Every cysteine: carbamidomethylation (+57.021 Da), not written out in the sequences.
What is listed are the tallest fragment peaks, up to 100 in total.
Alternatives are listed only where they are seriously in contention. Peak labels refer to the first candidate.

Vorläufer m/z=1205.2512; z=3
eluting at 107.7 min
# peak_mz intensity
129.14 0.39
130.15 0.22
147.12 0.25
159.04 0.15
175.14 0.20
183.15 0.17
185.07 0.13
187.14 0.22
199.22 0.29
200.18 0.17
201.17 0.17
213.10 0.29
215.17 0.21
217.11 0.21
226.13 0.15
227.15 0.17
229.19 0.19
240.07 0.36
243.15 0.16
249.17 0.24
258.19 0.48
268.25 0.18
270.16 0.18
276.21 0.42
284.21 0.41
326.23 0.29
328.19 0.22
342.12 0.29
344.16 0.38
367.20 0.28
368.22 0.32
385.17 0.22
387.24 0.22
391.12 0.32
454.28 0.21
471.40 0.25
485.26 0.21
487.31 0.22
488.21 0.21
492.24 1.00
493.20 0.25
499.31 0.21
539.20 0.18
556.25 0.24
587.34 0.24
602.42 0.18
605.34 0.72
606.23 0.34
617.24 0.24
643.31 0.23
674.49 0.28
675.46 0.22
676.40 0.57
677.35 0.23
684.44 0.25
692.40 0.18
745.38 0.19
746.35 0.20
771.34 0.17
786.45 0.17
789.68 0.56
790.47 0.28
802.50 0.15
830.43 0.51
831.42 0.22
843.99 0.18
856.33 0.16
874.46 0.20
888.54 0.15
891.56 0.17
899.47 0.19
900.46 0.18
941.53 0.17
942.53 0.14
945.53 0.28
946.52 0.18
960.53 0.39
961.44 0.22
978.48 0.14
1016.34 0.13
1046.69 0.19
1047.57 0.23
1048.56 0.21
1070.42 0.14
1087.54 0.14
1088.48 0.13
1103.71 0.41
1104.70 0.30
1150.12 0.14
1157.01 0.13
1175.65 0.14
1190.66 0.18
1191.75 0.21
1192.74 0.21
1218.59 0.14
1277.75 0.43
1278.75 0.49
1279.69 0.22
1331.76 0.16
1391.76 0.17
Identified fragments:
129.14 → y(1)-H2O
147.12 → y(1)
215.17 → a(2)
243.15 → b(2)
276.21 → y(2)
326.23 → b(3)-H2O
344.16 → b(3)
391.12 → y(3)
492.24 → y(4)
493.20 → y(4) 13C
587.34 → b(5)-H2O or y(5)-H2O
605.34 → y(5) or b(5)
676.40 → y(6)
677.35 → y(6) 13C
692.40 → b(6)
745.38 → b(7)-H2O
746.35 → b(7)-NH3
789.68 → y(7)
874.46 → b(8)-NH3
888.54 → y(8)
891.56 → b(8)
945.53 → y(9)
946.52 → y(9) 13C
978.48 → b(9)
1046.69 → y(10)
1047.57 → a(10)
1103.71 → y(11)
1104.70 → y(11) 13C
1190.66 → y(12)
1277.75 → y(13)
Suggested sequence: ELTFNSAQSPTEVEQQFTDALSSGTGVLALTDEK (prob. 0.99)
Elemental formula: C155H245N39O60; Monoisotopic mass: 3612.7319 Da; Mass error: -0.0 ppm; Backbone bonds with an ion: 17 of 33; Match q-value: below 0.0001; Source protein: ATP-binding protein (MSMEG_1934, A0QTR2)

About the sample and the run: The sample under study is from Mycolicibacterium smegmatis. Cells grown in 7H9 to OD600 0.8, lysed by lysozyme, bead-beating and sonication; proteins run briefly on SDS-PAGE, in-gel trypsin digestion; nanoLC on Orbitrap Fusion, HCD, label-free. Sample details: material: whole cells; medium: Middlebrook 7H9; time: mid-exponential phase (OD600 0.8); genotype: wild type. Digestion protease: trypsin. The instrument used was Orbitrap Fusion. MS2 resolution: low (0.5 m/z tolerance).